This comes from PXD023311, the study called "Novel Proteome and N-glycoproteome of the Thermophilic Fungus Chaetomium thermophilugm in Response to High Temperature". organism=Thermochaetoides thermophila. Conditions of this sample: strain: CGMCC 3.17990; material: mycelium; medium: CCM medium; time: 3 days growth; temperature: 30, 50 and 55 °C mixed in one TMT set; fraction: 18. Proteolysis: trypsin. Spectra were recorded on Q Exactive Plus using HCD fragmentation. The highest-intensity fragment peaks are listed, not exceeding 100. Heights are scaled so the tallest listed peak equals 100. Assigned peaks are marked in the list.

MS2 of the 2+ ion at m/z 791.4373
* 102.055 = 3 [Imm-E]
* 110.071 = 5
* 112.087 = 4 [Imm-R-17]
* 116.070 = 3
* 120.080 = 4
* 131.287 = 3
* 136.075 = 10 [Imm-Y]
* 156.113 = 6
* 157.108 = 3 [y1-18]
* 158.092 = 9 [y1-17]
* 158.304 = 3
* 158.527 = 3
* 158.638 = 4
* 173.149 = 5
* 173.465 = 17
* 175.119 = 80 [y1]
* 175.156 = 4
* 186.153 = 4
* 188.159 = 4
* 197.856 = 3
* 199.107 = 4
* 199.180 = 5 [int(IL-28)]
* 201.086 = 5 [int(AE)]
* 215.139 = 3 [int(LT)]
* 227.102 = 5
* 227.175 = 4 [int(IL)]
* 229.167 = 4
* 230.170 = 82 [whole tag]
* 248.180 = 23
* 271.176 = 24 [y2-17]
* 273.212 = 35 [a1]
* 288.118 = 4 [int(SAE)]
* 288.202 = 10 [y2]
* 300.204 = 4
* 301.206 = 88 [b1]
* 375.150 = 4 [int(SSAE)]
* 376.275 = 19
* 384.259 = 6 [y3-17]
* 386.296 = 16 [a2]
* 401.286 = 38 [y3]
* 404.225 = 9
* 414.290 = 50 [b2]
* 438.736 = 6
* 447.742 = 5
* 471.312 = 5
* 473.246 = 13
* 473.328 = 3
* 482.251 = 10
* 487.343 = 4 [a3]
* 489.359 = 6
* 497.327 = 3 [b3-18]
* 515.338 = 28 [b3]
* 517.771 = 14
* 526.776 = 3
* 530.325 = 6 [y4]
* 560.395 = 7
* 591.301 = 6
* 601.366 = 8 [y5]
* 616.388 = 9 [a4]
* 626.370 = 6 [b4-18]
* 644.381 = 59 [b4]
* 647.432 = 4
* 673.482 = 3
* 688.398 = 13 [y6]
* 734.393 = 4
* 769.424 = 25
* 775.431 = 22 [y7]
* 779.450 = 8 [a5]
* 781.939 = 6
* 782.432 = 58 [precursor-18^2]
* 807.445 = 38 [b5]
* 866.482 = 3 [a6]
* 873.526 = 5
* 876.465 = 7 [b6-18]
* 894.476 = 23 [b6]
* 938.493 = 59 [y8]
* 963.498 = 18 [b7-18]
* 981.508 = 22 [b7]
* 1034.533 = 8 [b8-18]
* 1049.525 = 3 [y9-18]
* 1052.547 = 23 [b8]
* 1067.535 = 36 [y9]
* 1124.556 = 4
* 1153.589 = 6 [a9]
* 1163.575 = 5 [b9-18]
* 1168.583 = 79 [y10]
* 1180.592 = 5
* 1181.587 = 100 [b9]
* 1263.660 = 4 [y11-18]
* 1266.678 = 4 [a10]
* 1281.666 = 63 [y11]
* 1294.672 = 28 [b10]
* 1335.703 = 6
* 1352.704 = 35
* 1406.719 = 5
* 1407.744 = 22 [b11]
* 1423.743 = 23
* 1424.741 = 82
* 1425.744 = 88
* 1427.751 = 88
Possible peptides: {"[TMT6plex]-ALTEYSSAEILR": "near certain"}
Modified residues: a TMT 6/10/11-plex tag on the N-terminus
Precursor error: -0.8 ppm
Intensity explained: 68%
Cleavages seen: 11 of 11
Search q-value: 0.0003
Protein: Glutamate 5-kinase-like protein (CTHT_0022420, G0S436)
Protein positions: 421-432
Neutral mass: 1580.860 Da
Order taken from the database: none